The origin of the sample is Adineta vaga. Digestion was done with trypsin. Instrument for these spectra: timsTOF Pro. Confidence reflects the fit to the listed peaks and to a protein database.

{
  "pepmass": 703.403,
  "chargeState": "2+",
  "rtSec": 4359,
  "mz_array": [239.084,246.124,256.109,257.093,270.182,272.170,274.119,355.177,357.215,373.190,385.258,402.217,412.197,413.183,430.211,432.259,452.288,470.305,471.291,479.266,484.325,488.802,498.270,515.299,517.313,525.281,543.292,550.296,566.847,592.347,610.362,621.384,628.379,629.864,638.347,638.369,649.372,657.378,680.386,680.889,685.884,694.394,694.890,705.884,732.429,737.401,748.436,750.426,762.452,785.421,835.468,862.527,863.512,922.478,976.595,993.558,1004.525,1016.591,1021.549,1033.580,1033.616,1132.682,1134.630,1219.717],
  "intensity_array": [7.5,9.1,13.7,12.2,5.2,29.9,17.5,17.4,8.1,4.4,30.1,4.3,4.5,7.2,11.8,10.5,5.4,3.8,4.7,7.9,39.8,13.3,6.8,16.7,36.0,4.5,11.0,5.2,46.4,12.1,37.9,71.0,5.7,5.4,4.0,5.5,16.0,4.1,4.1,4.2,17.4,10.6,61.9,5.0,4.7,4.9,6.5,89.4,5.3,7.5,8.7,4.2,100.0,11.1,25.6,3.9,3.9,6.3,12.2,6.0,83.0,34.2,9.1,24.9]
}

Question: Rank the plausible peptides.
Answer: WSVGLLEHVLPR
Confidence in the match: 99%

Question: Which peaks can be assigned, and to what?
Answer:
a2 246.124
b2-H2O 256.109
int(VGL) 270.182
y2 272.170
b2 274.119
b3-H2O 355.177
int(SVGL) 357.215
b3 373.190
y3 385.258
a4 402.217
b4-H2O 412.197
b4 430.211
y7²⁺ 432.259
y4 484.325
y8²⁺ 488.802
a5 515.299
y9²⁺ 517.313
b5-H2O 525.281
b5 543.292
y10²⁺ 566.847
y11²⁺ 610.362
y5 621.384
b6-H2O 638.369
precursor-H2O²⁺ 694.394
precursor-NH3²⁺ 694.890
y6 750.426
b7 785.421
y7 863.512
b8 922.478
y8 976.595
a9 993.558
y9-NH3 1016.591
b9 1021.549
y9 1033.616
y10 1132.682
b10 1134.630
y11 1219.717